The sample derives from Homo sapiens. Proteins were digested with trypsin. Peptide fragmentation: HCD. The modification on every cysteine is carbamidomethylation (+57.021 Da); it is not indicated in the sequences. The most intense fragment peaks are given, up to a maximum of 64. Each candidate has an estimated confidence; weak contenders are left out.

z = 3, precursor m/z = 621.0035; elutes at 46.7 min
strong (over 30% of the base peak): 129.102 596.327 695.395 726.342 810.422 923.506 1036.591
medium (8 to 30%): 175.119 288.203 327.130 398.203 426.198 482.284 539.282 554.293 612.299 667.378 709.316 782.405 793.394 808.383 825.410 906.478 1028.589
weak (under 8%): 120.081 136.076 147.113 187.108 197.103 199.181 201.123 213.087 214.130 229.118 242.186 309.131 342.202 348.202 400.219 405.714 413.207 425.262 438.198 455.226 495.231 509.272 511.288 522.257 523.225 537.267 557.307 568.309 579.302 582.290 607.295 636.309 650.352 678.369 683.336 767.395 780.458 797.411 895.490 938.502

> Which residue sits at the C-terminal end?
That is arginine (R).

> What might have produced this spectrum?
1. [+43.0058]-DIKPDNVLLDVNGHIR - high

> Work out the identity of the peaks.
- y1, 175.119
- int LD-28, 201.123
- int PD, 213.087
- int LD, 229.118
- int IK, 242.186
- y2, 288.203
- int NGH, 309.131
- int PDN, 327.130
- int LLD, 342.202
- y6^2, 348.202
- b3, 400.219
- y7^2, 405.714
- b7^2, 413.207
- y3, 425.262
- int PDNV, 426.198
- int KPDN, 455.226
- y4, 482.284
- int PDNVL, 539.282
- y5-17, 579.302
- y5, 596.327
- b5, 612.299
- y6-17, 678.369
- y6, 695.395
- b6-17, 709.316
- b6, 726.342
- y7-17, 793.394
- a7, 797.411
- b7-17, 808.383
- y7, 810.422
- b7, 825.410
- y8-17, 906.478
- y8, 923.506
- b8, 938.502
- y9, 1036.591

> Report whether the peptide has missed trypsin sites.
No, none.